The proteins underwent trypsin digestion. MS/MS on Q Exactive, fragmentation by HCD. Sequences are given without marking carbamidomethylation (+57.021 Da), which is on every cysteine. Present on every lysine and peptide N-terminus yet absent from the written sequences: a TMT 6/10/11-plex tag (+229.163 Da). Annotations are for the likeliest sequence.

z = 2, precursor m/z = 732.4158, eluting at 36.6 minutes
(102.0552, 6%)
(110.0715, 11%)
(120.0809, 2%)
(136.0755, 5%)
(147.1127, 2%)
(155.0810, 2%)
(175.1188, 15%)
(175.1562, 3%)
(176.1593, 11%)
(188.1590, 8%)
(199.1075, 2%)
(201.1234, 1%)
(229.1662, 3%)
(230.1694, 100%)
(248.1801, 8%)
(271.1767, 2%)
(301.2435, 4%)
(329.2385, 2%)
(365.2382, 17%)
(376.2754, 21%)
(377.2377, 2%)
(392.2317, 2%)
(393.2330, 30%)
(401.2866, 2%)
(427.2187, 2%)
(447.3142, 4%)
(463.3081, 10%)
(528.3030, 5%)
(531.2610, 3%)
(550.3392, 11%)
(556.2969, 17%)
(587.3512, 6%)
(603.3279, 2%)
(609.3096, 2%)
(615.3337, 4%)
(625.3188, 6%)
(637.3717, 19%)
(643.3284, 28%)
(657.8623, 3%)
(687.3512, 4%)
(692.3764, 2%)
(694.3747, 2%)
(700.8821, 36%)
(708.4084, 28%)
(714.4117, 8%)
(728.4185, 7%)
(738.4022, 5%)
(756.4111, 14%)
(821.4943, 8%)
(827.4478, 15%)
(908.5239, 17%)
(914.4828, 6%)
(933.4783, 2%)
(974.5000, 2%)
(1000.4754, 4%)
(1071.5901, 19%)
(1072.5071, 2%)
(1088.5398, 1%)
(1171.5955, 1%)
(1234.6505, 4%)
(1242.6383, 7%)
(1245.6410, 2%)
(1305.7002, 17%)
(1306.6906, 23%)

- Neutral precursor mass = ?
  1462.817 Da; that is (m/z − 1.00728) times 2.

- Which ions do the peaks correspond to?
  376.28 = y1; 463.31 = y2; 550.34 = y3; 637.37 = y4; 708.41 = y5; 821.49 = y6; 908.52 = y7; 1071.59 = y8; 393.23 = b1; 556.30 = b2; 643.33 = b3; 756.41 = b4; 827.45 = b5; 914.48 = b6; 1088.54 = b8; 625.32 = b3-H2O; 738.40 = b4-H2O; 365.24 = a1; 528.30 = a2; 615.33 = a3; 728.42 = a4; 201.12 = internal SI; 136.08 = Y immonium; 230.17 = whole tag

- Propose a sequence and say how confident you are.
  1. YYSIASSSK (confidence 0.90)